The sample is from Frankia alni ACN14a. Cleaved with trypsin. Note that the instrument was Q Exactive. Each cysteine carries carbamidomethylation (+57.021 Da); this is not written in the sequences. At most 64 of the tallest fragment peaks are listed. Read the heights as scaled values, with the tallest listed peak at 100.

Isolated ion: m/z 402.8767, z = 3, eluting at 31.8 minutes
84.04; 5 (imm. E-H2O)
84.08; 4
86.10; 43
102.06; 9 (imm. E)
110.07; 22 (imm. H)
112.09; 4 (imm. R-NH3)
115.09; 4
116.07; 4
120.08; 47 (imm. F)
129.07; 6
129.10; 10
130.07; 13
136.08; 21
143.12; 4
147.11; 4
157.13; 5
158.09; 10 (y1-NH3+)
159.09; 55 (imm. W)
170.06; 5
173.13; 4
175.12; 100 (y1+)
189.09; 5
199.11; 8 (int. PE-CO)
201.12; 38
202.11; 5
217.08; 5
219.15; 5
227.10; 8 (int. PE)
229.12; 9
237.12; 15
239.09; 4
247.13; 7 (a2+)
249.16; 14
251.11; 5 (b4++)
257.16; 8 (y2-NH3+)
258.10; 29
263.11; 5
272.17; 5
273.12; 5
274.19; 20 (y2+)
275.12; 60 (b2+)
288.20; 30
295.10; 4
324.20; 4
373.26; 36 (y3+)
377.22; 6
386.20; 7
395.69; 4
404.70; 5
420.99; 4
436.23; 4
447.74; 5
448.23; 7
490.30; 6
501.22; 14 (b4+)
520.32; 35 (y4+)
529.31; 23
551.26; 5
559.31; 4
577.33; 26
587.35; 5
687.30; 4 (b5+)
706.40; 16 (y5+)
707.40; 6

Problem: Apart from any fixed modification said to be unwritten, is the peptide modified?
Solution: The answer is no.

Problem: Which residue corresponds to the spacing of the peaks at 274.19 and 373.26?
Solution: The two peaks differ by 99.07; this matches valine (V), residue mass 99.07.

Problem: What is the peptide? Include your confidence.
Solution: HHPEWFVVR
How sure: 99%

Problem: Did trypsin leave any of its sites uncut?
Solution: Missed sites: 0.